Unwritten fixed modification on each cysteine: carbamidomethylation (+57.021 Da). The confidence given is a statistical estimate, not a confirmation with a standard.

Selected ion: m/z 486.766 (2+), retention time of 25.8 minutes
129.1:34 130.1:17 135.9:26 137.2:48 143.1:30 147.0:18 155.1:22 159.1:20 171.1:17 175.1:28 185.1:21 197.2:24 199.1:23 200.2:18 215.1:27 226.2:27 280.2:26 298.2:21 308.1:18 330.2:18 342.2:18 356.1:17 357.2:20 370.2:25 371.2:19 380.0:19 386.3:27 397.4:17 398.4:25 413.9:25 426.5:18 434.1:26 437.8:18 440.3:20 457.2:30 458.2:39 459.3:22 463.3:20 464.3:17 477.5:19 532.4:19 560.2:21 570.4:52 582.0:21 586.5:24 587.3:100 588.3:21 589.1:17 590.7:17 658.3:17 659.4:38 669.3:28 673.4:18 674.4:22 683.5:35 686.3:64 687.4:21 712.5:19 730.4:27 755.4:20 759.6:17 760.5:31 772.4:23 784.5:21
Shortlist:
1. TSTILACAK(+8): confident, 99%
Formula: C34[13C]6H73N9[15N]2O14S
Calculated mass: 971.5201 Da
Share of listed intensity explained: 25%
Observed mass: 971.517 Da
Assigned peaks:
- y1-H2O, 137.2
- y1, 155.1
- b2-H2O, 171.1
- y2, 226.2
- y3, 386.3
- y4, 457.2
- y5, 570.4
- b6, 587.3
- b6+i, 588.3
- y6, 683.5
- y7, 784.5

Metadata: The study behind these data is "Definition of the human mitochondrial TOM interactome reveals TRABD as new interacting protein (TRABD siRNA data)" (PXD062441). Species: Homo sapiens. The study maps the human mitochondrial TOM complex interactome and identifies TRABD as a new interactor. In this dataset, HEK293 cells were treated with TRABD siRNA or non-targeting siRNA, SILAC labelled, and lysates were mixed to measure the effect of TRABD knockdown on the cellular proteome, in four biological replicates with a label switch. Conditions of this sample: strain: HEK293 Flp-In T-REx; material: whole cell lysate; medium: SILAC DMEM high glucose with 10% dialyzed FBS; time: 72 h after siRNA transfection; silac mix: TRABD siRNA versus non-targeting siRNA. Proteins were subjected to digestion with trypsin. The instrument was Orbitrap Ascend, and the fragmentation method was HCD. Fragment tolerance: 0.5 m/z.